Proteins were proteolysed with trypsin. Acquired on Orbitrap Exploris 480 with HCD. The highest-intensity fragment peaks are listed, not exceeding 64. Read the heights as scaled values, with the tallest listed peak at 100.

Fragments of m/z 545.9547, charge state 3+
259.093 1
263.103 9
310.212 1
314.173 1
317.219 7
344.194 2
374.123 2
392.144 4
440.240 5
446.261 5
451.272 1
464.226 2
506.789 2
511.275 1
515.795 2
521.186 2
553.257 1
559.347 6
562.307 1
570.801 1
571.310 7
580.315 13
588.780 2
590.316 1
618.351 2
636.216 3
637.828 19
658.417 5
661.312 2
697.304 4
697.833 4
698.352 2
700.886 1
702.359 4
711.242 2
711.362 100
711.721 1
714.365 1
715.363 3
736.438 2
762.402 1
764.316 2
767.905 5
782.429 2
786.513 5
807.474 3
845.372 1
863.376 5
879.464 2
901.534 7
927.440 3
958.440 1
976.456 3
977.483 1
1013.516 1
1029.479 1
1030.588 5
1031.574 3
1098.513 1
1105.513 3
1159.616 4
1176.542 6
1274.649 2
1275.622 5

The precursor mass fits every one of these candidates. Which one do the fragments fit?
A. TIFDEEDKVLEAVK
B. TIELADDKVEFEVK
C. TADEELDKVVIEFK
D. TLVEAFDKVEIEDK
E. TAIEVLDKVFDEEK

Answer: A

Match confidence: firm
Peak annotations:
int(EE)	259.093
int(FD)	263.103
int(LEA)	314.173
y3	317.219
b3-H2O	344.194
int(DEE)	374.123
int(FDE)	392.144
y4	446.261
y8²⁺	451.272
y9-H2O²⁺	506.789
y9²⁺	515.795
int(FDEE)	521.186
y5	559.347
y10-H2O²⁺	571.310
y10²⁺	580.315
y11²⁺	637.828
y6	658.417
y12-H2O²⁺	702.359
y12²⁺	711.362
y13²⁺	767.905
y7	786.513
y8	901.534
y9	1030.588
y10	1159.616
y11	1274.649